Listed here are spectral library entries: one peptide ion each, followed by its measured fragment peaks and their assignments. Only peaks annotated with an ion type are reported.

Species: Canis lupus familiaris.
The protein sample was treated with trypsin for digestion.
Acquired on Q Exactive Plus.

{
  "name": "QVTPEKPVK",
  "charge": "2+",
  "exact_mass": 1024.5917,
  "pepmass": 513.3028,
  "ms2": [[72.0803, 399, "immonium V"], [74.0595, 517, "immonium T"], [84.0801, 568, "immonium K-NH3"], [101.0712, 227, "a1"], [102.0552, 179, "immonium E"], [129.1023, 999, "y1-H2O"], [147.1128, 830, "y1"], [200.1393, 707, "a2"], [210.1237, 300, "b2-H2O"], [228.1341, 184, "b2"], [311.1717, 201, "b3-H2O"], [312.1541, 180, "b3-NH3"], [340.2090, 109, "y6-H2O^2+"], [343.2340, 997, "y3"], [349.2154, 438, "y6^2+"], [355.1979, 283, "int PEK"], [471.3303, 255, "y4"], [504.2999, 182, "p-H2O^2+"], [551.3159, 109, "int PEKPV"], [697.4230, 492, "y6"], [798.4759, 338, "y7"]]
}
ID confidence: confident, 99%